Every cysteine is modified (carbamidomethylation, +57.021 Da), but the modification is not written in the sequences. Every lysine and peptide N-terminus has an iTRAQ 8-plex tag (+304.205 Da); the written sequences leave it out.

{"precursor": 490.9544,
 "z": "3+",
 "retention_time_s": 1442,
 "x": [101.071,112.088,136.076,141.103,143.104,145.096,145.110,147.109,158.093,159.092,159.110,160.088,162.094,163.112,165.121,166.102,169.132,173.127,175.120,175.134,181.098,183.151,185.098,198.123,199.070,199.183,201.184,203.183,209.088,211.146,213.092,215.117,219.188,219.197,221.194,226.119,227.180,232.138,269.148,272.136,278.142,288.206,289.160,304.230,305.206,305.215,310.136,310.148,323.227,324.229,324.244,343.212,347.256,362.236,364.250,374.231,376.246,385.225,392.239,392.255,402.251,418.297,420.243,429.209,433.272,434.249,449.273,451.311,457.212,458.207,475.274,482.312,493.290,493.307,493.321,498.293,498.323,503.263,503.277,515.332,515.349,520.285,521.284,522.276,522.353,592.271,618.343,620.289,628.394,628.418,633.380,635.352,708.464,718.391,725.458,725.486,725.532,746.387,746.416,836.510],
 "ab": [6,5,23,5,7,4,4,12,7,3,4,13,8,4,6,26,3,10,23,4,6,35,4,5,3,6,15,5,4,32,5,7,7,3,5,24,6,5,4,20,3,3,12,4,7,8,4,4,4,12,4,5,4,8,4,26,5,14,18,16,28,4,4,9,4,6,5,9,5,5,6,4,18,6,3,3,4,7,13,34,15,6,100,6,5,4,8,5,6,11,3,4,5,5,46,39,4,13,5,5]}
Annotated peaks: 175.120 is y1, 232.138 is y2, 289.160 is y3, 402.251 is y4, 515.332 is y5, 628.418 is y6, 725.458 is y7, 392.239 is b1, 521.284 is b2, 618.343 is b3, 746.387 is b4, 158.093 is y1-NH3, 215.117 is y2-NH3, 272.136 is y3-NH3, 385.225 is y4-NH3, 498.293 is y5-NH3, 836.510 is y8-NH3, 503.277 is b2-H2O, 364.250 is a1, 493.290 is a2, 101.071 is imm. Q
Best match: SEPQPIIIGGR - 99%
PTMs: only the fixed ones | Mass error: -6.5 ppm | Explained intensity: 39% | Bond coverage: 10 of 10 | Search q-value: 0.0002 | Residues the ladder does not order: none

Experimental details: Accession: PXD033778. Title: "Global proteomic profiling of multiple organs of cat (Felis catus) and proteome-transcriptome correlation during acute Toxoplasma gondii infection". This sample is of Felis catus origin. Sample details: time: 7 days post-infection. The proteins were cleaved with trypsin. Note that the instrument was TripleTOF 5600.